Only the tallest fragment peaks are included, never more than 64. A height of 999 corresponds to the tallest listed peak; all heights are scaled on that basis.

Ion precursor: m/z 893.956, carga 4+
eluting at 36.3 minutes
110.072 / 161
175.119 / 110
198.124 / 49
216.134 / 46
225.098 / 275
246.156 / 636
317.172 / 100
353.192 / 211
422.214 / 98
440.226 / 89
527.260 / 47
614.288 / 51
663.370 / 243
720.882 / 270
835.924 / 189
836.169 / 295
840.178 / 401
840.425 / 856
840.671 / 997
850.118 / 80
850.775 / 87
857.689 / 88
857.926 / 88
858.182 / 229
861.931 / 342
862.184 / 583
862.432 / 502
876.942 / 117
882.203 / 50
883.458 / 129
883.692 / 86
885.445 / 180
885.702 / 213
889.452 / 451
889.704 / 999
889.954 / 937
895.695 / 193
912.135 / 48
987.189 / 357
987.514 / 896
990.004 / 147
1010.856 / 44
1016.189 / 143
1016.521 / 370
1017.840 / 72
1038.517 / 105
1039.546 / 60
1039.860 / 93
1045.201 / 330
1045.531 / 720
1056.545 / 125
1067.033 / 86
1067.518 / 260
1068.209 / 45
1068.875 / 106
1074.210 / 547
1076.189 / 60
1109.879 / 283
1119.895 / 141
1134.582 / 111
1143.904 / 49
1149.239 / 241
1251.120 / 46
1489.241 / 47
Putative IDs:
1. KSHSSSPQSVLWNRPQPSEDRLPSQQGLAEAR 90%
Modified residues: none
Elemental formula: C151H242N50O51
Cleavages seen: 13 of 31
Organism: Homo sapiens
Measured neutral mass: 3571.795 Da
Order taken from the database: P7-Q8, S9-R14, P15-E19, R21-L22, P23-E30
Interpreted peaks:
110.072 / 161 (Imm-H)
175.119 / 110 (y1)
198.124 / 49 (b2-H2O)
216.134 / 46 (b2)
225.098 / 275 (?)
246.156 / 636 (y2)
317.172 / 100 (?)
353.192 / 211 (b3)
422.214 / 98 (b4-H2O)
440.226 / 89 (b4)
527.260 / 47 (b5)
614.288 / 51 (b6)
663.370 / 243 (y12 2+)
720.882 / 270 (y13 2+)
835.924 / 189 (?)
836.169 / 295 (?)
840.178 / 401 (y30 4+)
840.425 / 856 (y30 4+ isotope)
840.671 / 997 (y30 4+ 2nd isotope)
850.118 / 80 (?)
850.775 / 87 (?)
857.689 / 88 (?)
857.926 / 88 (?)
858.182 / 229 (?)
861.931 / 342 (y31 4+)
862.184 / 583 (y31 4+ isotope)
862.432 / 502 (y31 4+ 2nd isotope)
876.942 / 117 (?)
882.203 / 50 (?)
883.458 / 129 (?)
883.692 / 86 (?)
885.445 / 180 (?)
885.702 / 213 (?)
889.452 / 451 (precursor-H2O 4+)
889.704 / 999 (precursor-NH3 4+)
889.954 / 937 (precursor-NH3 4+ isotope)
895.695 / 193 (?)
912.135 / 48 (y24 3+)
987.189 / 357 (?)
987.514 / 896 (?)
990.004 / 147 (y18 2+)
1010.856 / 44 (?)
1016.189 / 143 (y27 3+)
1016.521 / 370 (y27 3+ isotope)
1017.840 / 72 (?)
1038.517 / 105 (?)
1039.546 / 60 (?)
1039.860 / 93 (?)
1045.201 / 330 (y28 3+)
1045.531 / 720 (y28 3+ isotope)
1056.545 / 125 (y10)
1067.033 / 86 (b19 2+)
1067.518 / 260 (?)
1068.209 / 45 (?)
1068.875 / 106 (?)
1074.210 / 547 (y29 3+)
1076.189 / 60 (?)
1109.879 / 283 (b30 3+)
1119.895 / 141 (y30 3+)
1134.582 / 111 (?)
1143.904 / 49 (?)
1149.239 / 241 (?)
1251.120 / 46 (?)
1489.241 / 47 (?)

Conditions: Organism(s): Homo sapiens. The proteins underwent trypsin digestion. MS2 fragmentation method: HCD.